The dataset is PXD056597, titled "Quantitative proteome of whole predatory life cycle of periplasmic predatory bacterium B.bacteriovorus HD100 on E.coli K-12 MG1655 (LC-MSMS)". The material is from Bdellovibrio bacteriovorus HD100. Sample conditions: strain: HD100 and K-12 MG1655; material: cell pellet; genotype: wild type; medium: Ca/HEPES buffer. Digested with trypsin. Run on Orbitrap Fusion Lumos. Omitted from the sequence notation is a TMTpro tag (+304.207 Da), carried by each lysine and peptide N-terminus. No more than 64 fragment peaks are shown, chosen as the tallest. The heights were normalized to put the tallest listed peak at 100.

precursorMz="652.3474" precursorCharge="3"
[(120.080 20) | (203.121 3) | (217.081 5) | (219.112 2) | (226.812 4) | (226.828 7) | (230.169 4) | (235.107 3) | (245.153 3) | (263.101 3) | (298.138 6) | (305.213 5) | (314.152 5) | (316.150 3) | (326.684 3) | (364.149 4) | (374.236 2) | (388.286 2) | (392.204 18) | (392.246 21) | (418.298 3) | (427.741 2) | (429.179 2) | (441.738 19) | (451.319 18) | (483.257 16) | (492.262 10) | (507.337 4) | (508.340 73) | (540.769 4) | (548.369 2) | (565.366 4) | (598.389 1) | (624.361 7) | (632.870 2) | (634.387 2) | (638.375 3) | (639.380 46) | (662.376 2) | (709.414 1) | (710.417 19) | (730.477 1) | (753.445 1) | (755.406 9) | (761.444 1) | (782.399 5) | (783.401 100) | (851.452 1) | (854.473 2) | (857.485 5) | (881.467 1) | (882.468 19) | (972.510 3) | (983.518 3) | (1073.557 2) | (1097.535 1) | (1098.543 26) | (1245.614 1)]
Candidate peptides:
1. SPYMVTDFAMGK 99%
Chemical formula: C76[13C]14H141N15[15N]4O24S2 | Monoisotopic mass: 1954.0189 Da | Precursor error: +0.7 ppm | Explained intensity: 75% | Cleavages seen: 9 of 11 | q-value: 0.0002 | Source protein: Homogentisate 1,2-dioxygenase (hmgA, Q6MIH3) | Location: 411-422
Peak identities: 120.080 is imm. F; 217.081 is TD internal; 219.112 is FA internal; 235.107 is DF-CO internal; 263.101 is DF internal; 298.138 is VTD-H2O internal; 305.213 is whole tag; 316.150 is VTD internal; 364.149 is TDF internal; 392.246 is b1; 451.319 is y1; 508.340 is y2; 624.361 is a3; 639.380 is y3; 710.417 is y4; 755.406 is a4; 782.399 is y11^2+; 783.401 is b4; 854.473 is a5; 857.485 is y5; 882.468 is b5; 972.510 is y6; 983.518 is b6; 1073.557 is y7; 1098.543 is b7; 1245.614 is b8